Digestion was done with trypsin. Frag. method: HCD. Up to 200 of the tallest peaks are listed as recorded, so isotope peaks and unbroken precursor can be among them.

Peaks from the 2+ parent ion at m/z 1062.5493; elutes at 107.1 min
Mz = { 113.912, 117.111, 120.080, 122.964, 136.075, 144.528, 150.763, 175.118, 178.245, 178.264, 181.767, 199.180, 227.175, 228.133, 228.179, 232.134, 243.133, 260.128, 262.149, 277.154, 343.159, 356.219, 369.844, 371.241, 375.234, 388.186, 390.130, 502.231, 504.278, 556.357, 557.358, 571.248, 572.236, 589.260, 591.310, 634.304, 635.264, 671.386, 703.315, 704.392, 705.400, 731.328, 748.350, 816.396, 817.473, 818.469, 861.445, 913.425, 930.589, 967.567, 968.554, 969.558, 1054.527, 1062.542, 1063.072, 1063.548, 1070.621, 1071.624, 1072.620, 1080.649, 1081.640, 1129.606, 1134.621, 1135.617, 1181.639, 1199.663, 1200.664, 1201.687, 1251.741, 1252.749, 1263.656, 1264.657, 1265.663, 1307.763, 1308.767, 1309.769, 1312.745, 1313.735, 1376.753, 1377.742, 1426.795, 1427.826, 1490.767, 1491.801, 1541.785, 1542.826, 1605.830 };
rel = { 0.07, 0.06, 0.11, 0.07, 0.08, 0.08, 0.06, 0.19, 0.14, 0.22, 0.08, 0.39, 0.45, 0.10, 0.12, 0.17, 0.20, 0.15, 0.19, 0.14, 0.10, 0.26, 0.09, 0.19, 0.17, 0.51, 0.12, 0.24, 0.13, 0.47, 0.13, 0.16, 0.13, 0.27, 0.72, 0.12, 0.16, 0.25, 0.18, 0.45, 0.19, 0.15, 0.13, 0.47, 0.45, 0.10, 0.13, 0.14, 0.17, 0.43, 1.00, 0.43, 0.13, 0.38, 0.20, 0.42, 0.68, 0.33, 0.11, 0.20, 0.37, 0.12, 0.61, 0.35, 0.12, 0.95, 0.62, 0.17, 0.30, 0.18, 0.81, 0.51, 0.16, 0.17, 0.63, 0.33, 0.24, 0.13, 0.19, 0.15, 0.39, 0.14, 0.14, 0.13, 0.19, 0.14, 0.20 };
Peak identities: y1 +R 175.118 | y2 +S 262.149 | y3 +L 375.234 | y4 +E 504.278 | y5 +S 591.310 | y6 +L 704.392 | y7 +L 817.473 | y10 +GM[Oxidation]I 1134.621 | y11 +E 1263.656 | y12 +I 1376.753 | y13 +N 1490.767 | y14 +D 1605.830 | b2 +LL 227.175 | b3 +E 356.219 | b5 +YD 634.304 | b6 +N 748.350 | b7 +I 861.445 | y10-64 1070.621 | y11-64 1199.663 | y12-64 1312.745 | y13-64 1426.795 | b6-17 731.328 | a2 199.180 | precursor(2+) 1062.542 | int. DNI 343.159 | Y immonium 136.075 | b2 iso1 228.179 | y6 iso1 705.400 | y7 iso1 818.469 | y10-64 iso1 1071.624 | y10-64 iso2 1072.620 | y10 iso1 1135.617 | y11-64 iso1 1200.664 | y11 iso1 1264.657 | y11 iso2 1265.663
Rank 1: LLEYDNIEGM[Oxidation]ILLSELSR
Conf.: confident, 99%
Explained intensity: 50%; Bonds covered: 14 of 17; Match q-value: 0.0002; Neutral mass: 2123.084 Da; Residues the ladder does not order: G9-I11